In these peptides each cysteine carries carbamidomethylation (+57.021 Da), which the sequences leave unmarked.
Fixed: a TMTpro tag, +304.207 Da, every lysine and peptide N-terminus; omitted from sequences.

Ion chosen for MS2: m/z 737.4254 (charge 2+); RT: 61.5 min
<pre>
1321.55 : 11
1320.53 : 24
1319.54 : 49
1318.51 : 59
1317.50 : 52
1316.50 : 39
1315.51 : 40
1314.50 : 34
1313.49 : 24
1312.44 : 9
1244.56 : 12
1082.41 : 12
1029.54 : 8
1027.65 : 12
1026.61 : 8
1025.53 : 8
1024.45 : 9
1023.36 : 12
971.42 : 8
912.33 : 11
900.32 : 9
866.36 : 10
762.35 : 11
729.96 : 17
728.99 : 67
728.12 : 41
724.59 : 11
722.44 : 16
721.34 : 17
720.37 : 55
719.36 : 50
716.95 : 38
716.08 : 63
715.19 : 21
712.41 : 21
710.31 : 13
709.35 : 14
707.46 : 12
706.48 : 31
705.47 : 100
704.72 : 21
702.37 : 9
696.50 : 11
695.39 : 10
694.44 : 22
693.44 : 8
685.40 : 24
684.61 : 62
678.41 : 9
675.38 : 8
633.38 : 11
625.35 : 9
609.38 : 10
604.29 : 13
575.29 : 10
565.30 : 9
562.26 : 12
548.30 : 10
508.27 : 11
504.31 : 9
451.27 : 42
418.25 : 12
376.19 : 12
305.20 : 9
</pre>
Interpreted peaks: 451.27: y1, 562.26: b3, 625.35: y3, 633.38: b4, 694.44: y4-H2O, 695.39: y4-H2O isotope, 712.41: y4, 728.12: precursor-H2O++, 762.35: b5, 912.33: y6, 1023.36: b8, 1024.45: b8 isotope, 1082.41: y8
Suggested sequence: SGLAESSSK [99%]
Elemental formula: C50[13C]14H110N12[15N]4O22
Calculated mass: 1472.8332 Da
Explained intensity: 16%
Source protein: Zinc finger protein 638 (ZNF638, Q14966)
Measured neutral mass: 1472.836 Da
Residues whose order the peaks leave open: G2-L3

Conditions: The sample derives from Homo sapiens. The digesting enzyme was trypsin. MS2 spectra: CID, acquired on Orbitrap Fusion Lumos. Fragment m/z values are accurate only to about 0.5.